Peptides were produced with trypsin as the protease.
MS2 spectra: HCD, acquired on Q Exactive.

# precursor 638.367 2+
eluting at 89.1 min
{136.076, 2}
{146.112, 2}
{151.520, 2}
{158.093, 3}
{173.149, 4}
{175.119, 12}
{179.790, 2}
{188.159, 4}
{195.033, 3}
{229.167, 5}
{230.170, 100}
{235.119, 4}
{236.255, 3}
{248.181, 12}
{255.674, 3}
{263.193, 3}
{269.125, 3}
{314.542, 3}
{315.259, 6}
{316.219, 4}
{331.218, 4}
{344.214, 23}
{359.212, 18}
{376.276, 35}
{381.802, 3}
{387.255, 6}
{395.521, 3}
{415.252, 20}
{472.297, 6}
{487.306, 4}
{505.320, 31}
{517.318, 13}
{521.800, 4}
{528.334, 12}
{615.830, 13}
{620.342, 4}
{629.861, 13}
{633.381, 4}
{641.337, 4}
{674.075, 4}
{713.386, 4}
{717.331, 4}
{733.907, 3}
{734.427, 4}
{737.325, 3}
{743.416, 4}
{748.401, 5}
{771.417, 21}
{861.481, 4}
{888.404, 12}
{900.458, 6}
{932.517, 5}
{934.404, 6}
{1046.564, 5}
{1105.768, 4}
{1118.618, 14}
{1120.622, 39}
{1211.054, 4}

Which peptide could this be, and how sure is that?
[+229.1629]-NALQDEK[+229.1629], 0.99

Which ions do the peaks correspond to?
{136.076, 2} none
{146.112, 2} none
{151.520, 2} none
{158.093, 3} none
{173.149, 4} none
{175.119, 12} none
{179.790, 2} none
{188.159, 4} none
{195.033, 3} none
{229.167, 5} none
{230.170, 100} whole tag
{235.119, 4} none
{236.255, 3} none
{248.181, 12} none
{255.674, 3} none
{263.193, 3} none
{269.125, 3} none
{314.542, 3} none
{315.259, 6} none
{316.219, 4} a1
{331.218, 4} none
{344.214, 23} b1
{359.212, 18} none
{376.276, 35} y1
{381.802, 3} none
{387.255, 6} a2
{395.521, 3} none
{415.252, 20} b2
{472.297, 6} none
{487.306, 4} y2-18
{505.320, 31} y2
{517.318, 13} none
{521.800, 4} none
{528.334, 12} b3
{615.830, 13} none
{620.342, 4} y3
{629.861, 13} precursor-17^2+
{633.381, 4} none
{641.337, 4} none
{674.075, 4} none
{713.386, 4} none
{717.331, 4} none
{733.907, 3} none
{734.427, 4} none
{737.325, 3} none
{743.416, 4} none
{748.401, 5} y4
{771.417, 21} b5
{861.481, 4} y5
{888.404, 12} none
{900.458, 6} b6
{932.517, 5} y6
{934.404, 6} none
{1046.564, 5} none
{1105.768, 4} none
{1118.618, 14} none
{1120.622, 39} none
{1211.054, 4} none

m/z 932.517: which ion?
The signal at m/z 932.517 is annotated y6: the last 6 residues (ALQDEK), charge 1+.

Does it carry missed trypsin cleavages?
None were missed.